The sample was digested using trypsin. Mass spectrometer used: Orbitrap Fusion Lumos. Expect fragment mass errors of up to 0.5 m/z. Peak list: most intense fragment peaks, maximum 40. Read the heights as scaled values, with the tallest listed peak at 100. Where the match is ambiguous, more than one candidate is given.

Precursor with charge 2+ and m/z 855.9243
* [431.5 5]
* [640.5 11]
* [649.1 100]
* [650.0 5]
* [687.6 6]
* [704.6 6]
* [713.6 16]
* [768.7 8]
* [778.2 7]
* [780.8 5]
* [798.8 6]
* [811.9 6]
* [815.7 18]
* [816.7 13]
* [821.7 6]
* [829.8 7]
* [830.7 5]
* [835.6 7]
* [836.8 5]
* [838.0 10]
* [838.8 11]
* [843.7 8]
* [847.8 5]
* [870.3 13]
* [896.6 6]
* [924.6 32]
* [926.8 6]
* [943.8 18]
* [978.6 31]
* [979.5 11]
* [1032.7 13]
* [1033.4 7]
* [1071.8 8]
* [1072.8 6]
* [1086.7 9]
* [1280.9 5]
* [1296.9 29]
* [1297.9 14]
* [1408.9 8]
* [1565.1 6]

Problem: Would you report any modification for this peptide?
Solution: Modifications to report: none.

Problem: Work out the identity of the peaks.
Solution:
y4 431.5
y6 687.6
y7 815.7
y8 943.8
y9 1071.8
y11 1296.9
y11(2+) 649.1
y12(2+) 713.6
y13(2+) 778.2
b6 640.5
b7 768.7
b8 896.6
b11 1280.9
b14 1565.1
y7-NH3 798.8
y8-NH3 926.8
y12-H2O(2+) 704.6
y9 13C 1072.8
y11 13C 1297.9

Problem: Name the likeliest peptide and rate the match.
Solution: {"GVEEPQQQQQQQGVK": "very strong, 99%"}

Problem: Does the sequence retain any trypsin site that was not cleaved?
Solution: Zero.